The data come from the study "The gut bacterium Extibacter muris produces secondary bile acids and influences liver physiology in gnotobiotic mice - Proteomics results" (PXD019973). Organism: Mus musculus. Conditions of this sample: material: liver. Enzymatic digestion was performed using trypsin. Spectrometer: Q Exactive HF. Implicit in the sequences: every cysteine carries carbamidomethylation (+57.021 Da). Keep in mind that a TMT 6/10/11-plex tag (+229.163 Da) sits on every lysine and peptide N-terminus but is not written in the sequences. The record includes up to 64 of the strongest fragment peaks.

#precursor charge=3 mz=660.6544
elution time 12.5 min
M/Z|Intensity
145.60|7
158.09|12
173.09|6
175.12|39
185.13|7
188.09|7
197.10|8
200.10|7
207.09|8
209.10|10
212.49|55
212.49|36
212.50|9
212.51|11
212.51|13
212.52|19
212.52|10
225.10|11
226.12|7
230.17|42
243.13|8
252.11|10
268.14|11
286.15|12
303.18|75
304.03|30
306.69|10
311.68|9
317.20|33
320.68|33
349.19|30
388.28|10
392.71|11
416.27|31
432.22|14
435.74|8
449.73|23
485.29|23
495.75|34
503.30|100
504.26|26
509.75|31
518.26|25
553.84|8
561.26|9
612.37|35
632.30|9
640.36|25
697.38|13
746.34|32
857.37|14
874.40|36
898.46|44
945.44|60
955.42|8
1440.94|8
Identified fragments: 158.09 y1-NH3, 175.12 y1, 197.10 internal SH-CO, 200.10 internal AQ, 207.09 internal SH-H2O, 209.10 internal HA, 225.10 internal SH, 230.17 whole tag, 252.11 internal NH, 286.15 y2-NH3, 303.18 y2, 311.68 b4-H2O++, 317.20 b1, 320.68 b4++, 349.19 b5++, 388.28 a2, 392.71 b6++, 416.27 b2, 432.22 y3, 449.73 b7++, 485.29 b3-H2O, 503.30 b3, 509.75 b8-NH3++, 518.26 b8++, 561.26 y4, 612.37 a4, 632.30 y5, 640.36 b4, 697.38 b5, 746.34 y6, 857.37 y7-NH3, 874.40 y7, 898.46 b7, 945.44 y8
Candidate: SVSHGSNHAQNAEEQR [confident, 99%]
Mods: only the fixed ones | Molecular formula: C76[13C]4H127N28[15N]O30 | Precursor error: +0.3 ppm | Bonds covered: 15 of 15 | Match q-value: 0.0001 | From protein: Protein PRRC2C (Prrc2c, Q3TLH4) | Residues: 899-914 | Organism: Mus musculus | Neutral mass: 1978.941 Da